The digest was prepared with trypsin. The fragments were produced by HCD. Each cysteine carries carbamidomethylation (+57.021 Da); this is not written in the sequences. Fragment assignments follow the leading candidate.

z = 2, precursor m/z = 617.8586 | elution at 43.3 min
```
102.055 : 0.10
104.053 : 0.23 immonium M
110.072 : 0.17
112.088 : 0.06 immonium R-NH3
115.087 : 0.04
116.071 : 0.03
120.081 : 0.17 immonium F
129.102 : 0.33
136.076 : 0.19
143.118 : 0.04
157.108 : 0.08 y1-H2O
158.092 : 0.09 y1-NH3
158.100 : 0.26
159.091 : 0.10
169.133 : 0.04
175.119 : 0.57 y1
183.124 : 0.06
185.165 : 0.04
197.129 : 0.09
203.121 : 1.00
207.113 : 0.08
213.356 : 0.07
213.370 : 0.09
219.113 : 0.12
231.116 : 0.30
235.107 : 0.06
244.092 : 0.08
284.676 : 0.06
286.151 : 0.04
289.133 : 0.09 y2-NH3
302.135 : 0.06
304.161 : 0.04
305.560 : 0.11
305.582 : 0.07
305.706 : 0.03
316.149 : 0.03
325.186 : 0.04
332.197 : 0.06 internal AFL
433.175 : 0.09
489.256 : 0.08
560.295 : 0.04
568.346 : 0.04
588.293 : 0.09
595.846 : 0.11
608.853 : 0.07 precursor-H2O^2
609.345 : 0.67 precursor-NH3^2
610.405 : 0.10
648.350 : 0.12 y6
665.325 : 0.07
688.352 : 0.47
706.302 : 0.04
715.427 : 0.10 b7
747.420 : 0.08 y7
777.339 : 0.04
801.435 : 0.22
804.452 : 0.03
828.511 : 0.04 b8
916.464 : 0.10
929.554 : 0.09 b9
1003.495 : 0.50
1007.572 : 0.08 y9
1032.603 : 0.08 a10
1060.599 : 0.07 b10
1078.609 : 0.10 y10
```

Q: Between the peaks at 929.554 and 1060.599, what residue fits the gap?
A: A residue mass of 131.040, that of methionine (M), matches the observed gap of 131.045.

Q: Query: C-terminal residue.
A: R, arginine.

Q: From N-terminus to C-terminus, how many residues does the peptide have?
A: Its length is 11 residues.

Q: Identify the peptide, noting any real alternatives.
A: RAFLVGALTMR
Assignment confidence: confident, 99%
Could also be: none found

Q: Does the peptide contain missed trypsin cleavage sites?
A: 1 missed: after R1.

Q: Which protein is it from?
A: Cartilage intermediate layer protein 2 (Cilp2, D3Z7H8), residues 718 to 728.

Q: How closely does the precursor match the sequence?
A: Computed m/z 617.8581, giving +0.8 ppm error.

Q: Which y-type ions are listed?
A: y1, y6, y7, y9 and y10.